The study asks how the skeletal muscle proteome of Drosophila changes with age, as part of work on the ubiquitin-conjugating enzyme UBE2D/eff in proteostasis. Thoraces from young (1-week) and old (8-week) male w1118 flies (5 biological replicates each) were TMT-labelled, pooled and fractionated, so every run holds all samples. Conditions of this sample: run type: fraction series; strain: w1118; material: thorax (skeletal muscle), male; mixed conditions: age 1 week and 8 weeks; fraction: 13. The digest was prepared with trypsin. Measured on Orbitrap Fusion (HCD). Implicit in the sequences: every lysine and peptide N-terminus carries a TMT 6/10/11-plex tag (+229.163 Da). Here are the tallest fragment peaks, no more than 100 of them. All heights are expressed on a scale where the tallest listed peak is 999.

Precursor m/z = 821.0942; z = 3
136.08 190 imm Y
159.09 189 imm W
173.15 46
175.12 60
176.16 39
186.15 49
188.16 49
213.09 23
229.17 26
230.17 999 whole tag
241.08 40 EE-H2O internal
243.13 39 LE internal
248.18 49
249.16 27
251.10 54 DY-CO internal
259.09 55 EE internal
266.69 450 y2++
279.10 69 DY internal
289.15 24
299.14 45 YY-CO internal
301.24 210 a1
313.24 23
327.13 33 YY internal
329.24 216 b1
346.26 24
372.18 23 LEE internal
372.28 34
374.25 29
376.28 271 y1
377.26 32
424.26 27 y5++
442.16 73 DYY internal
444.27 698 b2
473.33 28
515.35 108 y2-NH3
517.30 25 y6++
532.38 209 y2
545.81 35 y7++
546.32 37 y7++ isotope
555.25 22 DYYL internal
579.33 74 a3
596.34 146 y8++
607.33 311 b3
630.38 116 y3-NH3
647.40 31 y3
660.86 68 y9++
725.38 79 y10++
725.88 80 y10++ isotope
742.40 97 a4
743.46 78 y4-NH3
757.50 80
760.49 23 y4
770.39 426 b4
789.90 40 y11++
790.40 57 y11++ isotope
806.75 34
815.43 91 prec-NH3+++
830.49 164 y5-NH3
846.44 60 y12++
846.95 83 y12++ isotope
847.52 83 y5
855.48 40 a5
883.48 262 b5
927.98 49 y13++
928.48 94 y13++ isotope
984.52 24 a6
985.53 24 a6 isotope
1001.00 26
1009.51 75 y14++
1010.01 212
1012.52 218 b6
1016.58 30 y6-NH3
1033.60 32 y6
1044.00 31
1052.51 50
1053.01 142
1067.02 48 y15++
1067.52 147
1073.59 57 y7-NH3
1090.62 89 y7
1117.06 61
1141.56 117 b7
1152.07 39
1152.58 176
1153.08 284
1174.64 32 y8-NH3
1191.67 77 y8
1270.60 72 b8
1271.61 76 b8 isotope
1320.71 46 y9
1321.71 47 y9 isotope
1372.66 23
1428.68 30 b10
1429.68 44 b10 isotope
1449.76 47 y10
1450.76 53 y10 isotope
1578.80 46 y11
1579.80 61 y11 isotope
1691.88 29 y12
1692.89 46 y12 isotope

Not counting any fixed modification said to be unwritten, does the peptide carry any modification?
Negative.

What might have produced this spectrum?
VDYYLEEETGWSLDRK - 0.99

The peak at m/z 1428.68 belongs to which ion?
Identity of m/z 1428.68: b10 - the first 10 residues (VDYYLEEETG), charge 1+.

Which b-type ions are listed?
b1, b2, b3, b4, b5, b6, b7, b8 and b10.